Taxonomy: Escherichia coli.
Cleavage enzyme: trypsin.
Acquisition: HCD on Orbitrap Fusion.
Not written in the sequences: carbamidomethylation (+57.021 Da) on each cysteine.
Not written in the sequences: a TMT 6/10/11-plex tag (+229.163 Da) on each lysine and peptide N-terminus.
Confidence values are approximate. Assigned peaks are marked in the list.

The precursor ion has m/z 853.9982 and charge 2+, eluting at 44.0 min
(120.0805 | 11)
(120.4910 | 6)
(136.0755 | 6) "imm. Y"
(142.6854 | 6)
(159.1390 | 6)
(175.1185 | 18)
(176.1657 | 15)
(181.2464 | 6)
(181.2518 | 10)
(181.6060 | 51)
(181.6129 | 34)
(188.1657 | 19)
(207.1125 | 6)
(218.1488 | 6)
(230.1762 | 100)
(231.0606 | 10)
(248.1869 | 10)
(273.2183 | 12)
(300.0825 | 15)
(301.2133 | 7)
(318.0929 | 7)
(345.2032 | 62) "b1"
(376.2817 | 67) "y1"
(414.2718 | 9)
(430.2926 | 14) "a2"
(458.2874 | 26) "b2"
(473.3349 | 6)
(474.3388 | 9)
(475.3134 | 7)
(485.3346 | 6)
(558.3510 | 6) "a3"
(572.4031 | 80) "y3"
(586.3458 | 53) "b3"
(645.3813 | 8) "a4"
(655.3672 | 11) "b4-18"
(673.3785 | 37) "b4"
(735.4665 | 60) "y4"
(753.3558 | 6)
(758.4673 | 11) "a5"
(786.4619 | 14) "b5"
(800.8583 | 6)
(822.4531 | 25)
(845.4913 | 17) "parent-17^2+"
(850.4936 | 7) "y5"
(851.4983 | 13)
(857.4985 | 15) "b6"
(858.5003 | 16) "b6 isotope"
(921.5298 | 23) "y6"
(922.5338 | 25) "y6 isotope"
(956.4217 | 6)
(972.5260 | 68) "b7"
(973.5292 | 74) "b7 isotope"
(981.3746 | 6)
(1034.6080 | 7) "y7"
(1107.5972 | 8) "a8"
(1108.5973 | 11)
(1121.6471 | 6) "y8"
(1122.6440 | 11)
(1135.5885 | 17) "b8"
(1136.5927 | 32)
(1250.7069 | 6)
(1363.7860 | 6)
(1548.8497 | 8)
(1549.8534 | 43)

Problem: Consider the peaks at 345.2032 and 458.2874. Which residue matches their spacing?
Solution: Observed 113.0842, residue mass 113.0841, matched to leucine or isoleucine (L/I).

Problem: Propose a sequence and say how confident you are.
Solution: DLQSIADYPVK (prob. 0.99)

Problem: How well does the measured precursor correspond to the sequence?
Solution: With a calculated m/z of 853.9901, the error comes to +9.5 ppm.